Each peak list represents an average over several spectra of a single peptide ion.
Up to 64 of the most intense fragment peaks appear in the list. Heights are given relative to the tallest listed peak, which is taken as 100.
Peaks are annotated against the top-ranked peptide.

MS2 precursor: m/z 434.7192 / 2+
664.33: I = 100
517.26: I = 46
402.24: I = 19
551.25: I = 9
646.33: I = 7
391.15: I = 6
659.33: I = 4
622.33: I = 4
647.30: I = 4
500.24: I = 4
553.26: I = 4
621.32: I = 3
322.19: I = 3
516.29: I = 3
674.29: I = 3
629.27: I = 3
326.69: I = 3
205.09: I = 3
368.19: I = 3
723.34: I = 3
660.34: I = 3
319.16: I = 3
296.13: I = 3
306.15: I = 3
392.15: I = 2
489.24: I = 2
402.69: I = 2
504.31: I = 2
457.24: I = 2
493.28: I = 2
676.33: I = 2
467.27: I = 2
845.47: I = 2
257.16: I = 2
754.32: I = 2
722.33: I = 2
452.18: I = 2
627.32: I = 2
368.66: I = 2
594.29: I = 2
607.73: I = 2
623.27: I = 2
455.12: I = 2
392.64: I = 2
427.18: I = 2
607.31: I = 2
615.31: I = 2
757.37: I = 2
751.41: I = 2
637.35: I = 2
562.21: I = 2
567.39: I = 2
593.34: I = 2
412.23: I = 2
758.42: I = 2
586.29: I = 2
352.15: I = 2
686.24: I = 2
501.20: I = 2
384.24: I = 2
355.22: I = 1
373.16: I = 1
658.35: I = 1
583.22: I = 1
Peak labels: y3 +QVR 402.24, y4 +D 517.26, y5 +F 664.33, b2 +GF 205.09, b3 +F 352.15, y2-NH3 257.16, y4-NH3 500.24, y5-H2O 646.33, y5-NH3 647.30, internal-FDQ 391.15
Best match: GFFDQVR
Reliability: probable, 85%
Theoretical neutral mass: 867.4239 Da
Matched intensity: 60%
Residues whose order the peaks leave open: G1-F2, Q5-R7

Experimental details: The sample comes from Zea mays. Fragmentation method: CID.